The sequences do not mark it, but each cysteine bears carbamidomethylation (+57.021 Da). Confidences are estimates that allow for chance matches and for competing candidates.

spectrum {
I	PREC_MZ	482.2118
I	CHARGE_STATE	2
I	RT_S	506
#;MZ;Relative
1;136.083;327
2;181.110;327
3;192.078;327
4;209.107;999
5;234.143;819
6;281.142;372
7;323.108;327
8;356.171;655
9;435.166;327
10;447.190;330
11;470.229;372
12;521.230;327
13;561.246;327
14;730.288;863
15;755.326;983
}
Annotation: 234.143 [y2 +SK]; 521.230 [y5 +GDD]; 755.326 [y7 +FS]; 209.107 [b2 +AH]; 356.171 [b3 +F]; 730.288 [b7]; 447.190 [y4-NH3]; 181.110 [a2]
Assignment: AHFSGDDSK - 0.99
Theoretical neutral mass: 962.4094 Da
Error: -0.3 ppm
Explained intensity: 69%
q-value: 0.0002
Order not shown by the fragments: A1-H2, G5-D7, S8-K9

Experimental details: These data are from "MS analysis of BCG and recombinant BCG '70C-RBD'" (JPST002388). Recorded for this sample: organism: Mycobacterium bovis BCG; medium: Sauton medium; extract: SDS-PAGE gel band, in-gel trypsin digest. Cleavage enzyme: trypsin. Note that the instrument was TripleTOF 5600.